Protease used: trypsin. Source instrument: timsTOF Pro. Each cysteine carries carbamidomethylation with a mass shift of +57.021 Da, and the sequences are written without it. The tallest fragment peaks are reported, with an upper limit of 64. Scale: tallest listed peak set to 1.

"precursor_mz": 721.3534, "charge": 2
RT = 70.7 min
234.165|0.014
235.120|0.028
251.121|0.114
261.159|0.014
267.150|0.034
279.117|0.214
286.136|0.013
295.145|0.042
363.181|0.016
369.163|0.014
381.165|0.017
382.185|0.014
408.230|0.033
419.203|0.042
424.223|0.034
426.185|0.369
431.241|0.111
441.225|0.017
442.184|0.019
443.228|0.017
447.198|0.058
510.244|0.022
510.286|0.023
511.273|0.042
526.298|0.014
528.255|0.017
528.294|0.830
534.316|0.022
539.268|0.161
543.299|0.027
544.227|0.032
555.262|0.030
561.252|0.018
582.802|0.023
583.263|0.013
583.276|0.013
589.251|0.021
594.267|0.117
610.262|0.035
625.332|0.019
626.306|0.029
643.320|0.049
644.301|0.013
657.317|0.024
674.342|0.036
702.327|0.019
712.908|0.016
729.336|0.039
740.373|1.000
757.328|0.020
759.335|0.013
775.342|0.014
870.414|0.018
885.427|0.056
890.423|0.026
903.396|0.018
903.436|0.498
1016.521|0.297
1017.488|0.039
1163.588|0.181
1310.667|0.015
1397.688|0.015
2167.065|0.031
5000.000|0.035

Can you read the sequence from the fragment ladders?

With a charge of 2+, the precursor at m/z 721.3534 amounts to 1440.692 Da as a neutral molecule.

y ladder (C-terminus first), start = water + proton (19.018):
y? 431.241: +412.223 = a stretch that the mass alone does not identify
y? 528.294: +97.053 = P
y? 643.320: +115.026 = D
y? 740.373: +97.053 = P
y? 903.436: +163.063 = Y
y? 1016.521: +113.085 = L/I
y? 1163.588: +147.067 = F
y? 1310.667: +147.079 = F
How far from the last y ion to MH+? 131.03 = M

The b ions, taken from the N-terminus, build up from a proton (1.007):
b2 279.117: +278.110 = a gap that fits D + Y, or F + M (order open)
b3 426.185: +147.068 = F
b4 539.268: +113.083 = L/I
b5 702.327: +163.059 = Y

That gives MFFLYPDP{412.223}; these steps do not settle the rest. Leu and Ile weigh the same, so both are written L.

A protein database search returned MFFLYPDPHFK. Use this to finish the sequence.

- HFK: calculated 412.222, observed 412.223
Its calculated mass is 1440.690 Da, and the precursor gives 1440.692.

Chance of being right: 0.99
Fragment annotation:
235.120	int(PH)
251.121	a2
261.159	int(FL)
267.150	int(FF-CO)
279.117	b2
295.145	int(FF)
382.185	int(PHF)
408.230	int(FFL)
424.223	int(FLY)
426.185	b3
431.241	y3
447.198	int(PDPH)
510.286	y4-H2O
511.273	a4
528.294	y4
539.268	b4
594.267	int(PDPHF)
643.320	y5
674.342	a5
702.327	b5
740.373	y6
885.427	y7-H2O
903.436	y7
1016.521	y8
1163.588	y9
1310.667	y10